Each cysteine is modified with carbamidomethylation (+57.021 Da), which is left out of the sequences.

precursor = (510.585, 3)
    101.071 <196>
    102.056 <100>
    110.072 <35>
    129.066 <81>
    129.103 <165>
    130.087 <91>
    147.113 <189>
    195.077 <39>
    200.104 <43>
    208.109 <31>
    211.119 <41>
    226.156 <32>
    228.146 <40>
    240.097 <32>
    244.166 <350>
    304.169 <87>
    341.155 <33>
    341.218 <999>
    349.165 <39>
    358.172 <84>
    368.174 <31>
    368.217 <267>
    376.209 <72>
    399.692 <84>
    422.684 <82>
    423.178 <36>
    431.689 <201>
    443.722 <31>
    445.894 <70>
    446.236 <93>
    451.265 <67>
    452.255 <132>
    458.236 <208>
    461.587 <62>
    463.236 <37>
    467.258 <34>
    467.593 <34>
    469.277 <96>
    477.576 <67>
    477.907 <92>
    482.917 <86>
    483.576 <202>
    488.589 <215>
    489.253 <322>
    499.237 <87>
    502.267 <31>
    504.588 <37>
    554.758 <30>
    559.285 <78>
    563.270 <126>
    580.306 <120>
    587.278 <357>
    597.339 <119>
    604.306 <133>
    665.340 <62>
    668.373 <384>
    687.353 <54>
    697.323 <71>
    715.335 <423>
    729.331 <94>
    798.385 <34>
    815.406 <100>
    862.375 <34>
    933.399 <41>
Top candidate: ARTEEQM[Oxidation]AQQPPK
Conf.: near certain
Also possible: none close
Mods: oxidation on M7; Molecular formula: C62H104N20O23S; Monoisotopic mass: 1528.7304 Da; Explained intensity: 69%; Cleavages seen: 10 of 12; Neutral mass: 1528.733 Da; Stretches of unproven order: A1-R2, T3-E4
Fragment assignments: imm Q 101.071 | imm E 102.056 | y1-H2O 129.103 | y1-NH3 130.087 | y1 147.113 | AQ internal 200.104 | b2-NH3 211.119 | y2-H2O 226.156 | b2 228.146 | y2 244.166 | y3 341.218 | b6-H2O++ 349.165 | b6++ 358.172 | y7-NH3++ 399.692 | b7-H2O++ 422.684 | b7-NH3++ 423.178 | b7++ 431.689 | y4-H2O 451.265 | y4-NH3 452.255 | b4 458.236 | y4 469.277 | precursor-CH4SO+++ 489.253 | a5 559.285 | y5-NH3 580.306 | b5 587.278 | y5 597.339 | y6 668.373 | b6-H2O 697.323 | b6 715.335 | y7-NH3 798.385 | y7 815.406 | b7 862.375

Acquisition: The sample material stems from Homo sapiens. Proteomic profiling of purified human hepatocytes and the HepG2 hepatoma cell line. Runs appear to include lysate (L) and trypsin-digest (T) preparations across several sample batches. Conditions of this sample: method: Q Exactive, LC-MS/MS. Proteins were proteolysed with trypsin. The peptide ions were fragmented by HCD.